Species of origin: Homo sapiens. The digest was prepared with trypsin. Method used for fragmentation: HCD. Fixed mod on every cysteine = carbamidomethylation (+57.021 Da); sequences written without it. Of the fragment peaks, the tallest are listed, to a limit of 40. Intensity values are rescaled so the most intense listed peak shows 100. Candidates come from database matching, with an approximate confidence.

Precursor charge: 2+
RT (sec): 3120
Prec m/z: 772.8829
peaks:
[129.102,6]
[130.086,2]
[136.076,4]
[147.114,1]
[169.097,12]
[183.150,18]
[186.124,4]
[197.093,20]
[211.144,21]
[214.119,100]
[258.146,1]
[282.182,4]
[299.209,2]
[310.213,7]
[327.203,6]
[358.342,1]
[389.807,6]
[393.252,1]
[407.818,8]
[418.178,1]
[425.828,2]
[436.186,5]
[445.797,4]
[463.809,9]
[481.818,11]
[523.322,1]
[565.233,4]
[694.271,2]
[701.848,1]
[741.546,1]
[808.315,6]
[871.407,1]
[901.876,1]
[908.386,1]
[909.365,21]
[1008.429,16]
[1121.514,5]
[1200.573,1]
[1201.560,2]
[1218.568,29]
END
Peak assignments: 214.119 b_2, 1218.568 y_10, 211.144 internal IP, 909.365 y_7, 197.093 b_2-NH3, 183.150 internal IP-CO, 1008.429 y_8, 310.213 internal PLV, 808.315 y_6, 327.203 b_3, 129.102 y_1-H2O, 1121.514 y_9, 436.186 y_3, 565.233 y_4, 186.124 a_2, 299.209 a_3, 130.086 y_1-NH3, 694.271 y_5, 418.178 y_3-H2O, 147.114 y_1, 258.146 y_2-H2O
Leading candidate: VNIPLVTNEECQ(deam)K 99%
PTMs: deamidation on Q12
Formula: C65H109N17O24S
Calculated monoisotopic mass: 1543.7552 Da
Precursor error: -2.6 ppm
Intensity explained: 79%
Bonds covered: 10 of 12
Taxon: Homo sapiens
Neutral mass: 1543.751 Da